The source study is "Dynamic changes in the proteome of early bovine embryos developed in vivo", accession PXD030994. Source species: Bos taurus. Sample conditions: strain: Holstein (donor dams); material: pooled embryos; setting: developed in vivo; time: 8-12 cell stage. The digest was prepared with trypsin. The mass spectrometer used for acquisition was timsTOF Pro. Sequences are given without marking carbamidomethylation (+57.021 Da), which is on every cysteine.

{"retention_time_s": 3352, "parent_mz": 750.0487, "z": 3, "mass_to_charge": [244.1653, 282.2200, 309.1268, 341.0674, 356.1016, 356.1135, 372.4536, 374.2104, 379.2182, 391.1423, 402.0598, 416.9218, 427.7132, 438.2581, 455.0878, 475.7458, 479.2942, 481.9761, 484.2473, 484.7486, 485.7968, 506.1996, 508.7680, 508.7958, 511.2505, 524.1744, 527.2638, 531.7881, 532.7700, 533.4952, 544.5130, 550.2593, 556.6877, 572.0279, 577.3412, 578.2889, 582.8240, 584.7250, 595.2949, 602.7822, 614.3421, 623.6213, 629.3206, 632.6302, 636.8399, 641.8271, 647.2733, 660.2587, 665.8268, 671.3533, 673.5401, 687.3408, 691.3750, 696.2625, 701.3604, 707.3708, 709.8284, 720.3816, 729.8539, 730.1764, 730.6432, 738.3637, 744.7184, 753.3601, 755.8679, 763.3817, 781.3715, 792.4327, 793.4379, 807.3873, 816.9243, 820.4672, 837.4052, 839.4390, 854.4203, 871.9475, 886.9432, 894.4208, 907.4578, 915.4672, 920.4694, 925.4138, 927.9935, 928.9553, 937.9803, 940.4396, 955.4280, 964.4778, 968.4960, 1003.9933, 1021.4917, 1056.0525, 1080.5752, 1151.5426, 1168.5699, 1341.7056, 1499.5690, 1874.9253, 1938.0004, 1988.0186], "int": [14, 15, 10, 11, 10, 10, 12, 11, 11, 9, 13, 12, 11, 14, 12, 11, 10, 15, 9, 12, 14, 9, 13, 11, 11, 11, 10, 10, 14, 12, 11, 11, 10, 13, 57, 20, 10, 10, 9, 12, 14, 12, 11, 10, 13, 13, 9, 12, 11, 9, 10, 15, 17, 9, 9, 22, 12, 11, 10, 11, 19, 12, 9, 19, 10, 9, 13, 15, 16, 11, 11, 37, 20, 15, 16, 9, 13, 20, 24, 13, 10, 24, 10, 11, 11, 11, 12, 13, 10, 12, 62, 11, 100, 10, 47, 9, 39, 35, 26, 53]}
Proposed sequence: M[Oxidation]LINQHTLLFGGDTNPVHPK
ID confidence: 99%
Chemical formula: C100H158N28O29S
Protein match: Protein-serine/threonine kinase (PDK3, A6QLG3)
Stretches of unproven order: M1-L2, N4-Q5, P16-H18, P19-K20
What each peak is:
* 244.1653 = y2
* 374.2104 = b3
* 427.7132 = b7^2+
* 475.7458 = b8-NH3^2+
* 484.2473 = b8^2+
* 511.2505 = y10^2+
* 531.7881 = b9-H2O^2+
* 577.3412 = y5
* 614.3421 = b10^2+
* 671.3533 = b12^2+
* 691.3750 = y6
* 753.3601 = b6
* 792.4327 = y7
* 816.9243 = y15^2+
* 837.4052 = b7-NH3
* 854.4203 = b7
* 871.9475 = y16-H2O^2+
* 907.4578 = y8
* 928.9553 = y17-H2O^2+
* 937.9803 = y17^2+
* 964.4778 = y9
* 1021.4917 = y10
* 1080.5752 = b9
* 1151.5426 = y11-NH3
* 1168.5699 = y11
* 1341.7056 = b12
* 1874.9253 = y17
* 1988.0186 = y18